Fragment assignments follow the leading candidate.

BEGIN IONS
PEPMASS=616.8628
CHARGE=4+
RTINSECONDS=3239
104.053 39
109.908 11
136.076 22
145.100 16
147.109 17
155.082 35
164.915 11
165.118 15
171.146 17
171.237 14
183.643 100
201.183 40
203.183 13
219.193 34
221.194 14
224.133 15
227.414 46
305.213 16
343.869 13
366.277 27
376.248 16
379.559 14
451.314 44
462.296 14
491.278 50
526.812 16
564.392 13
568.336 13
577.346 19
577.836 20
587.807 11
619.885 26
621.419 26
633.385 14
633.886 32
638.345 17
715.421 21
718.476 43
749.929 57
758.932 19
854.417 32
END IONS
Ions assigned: y1 +K(+304.21) (451.31), y2 +L (564.39), y3 +G (621.42), y4 +P (718.48), b2^2 +(+304.21)-WK(+304.21) (462.30), b3^2 +E (526.81), b4^2 +T (577.35), b5^2 +L (633.89), b6^2 +Y (715.42), b7^2 +S (758.93), b4-H2O^2 (568.34), b7-H2O^2 (749.93), Imm-M (104.05), Imm-Y (136.08), cleaved tag (305.21)
Putative peptide: (+304.21)-WK(+304.21)ETLYSVMPGLK(+304.21) - 0.99
Mods: an iTRAQ 8-plex tag on the N-terminus, an iTRAQ 8-plex tag on K2 and an iTRAQ 8-plex tag on K13; Monoisotopic mass: 2463.4328 Da; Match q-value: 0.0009; Measured neutral mass: 2463.422 Da

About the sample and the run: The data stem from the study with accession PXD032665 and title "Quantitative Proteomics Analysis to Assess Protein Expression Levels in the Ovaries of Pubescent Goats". This sample is of Capra hircus origin. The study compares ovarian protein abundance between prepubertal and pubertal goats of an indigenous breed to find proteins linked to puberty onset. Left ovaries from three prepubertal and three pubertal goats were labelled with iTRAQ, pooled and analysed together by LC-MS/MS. Sample conditions: strain: Anhui white goat; material: ovary; itraq mix: prepubertal and pubertal ovaries. Proteolytic enzyme: trypsin. MS instrument: Q Exactive HF.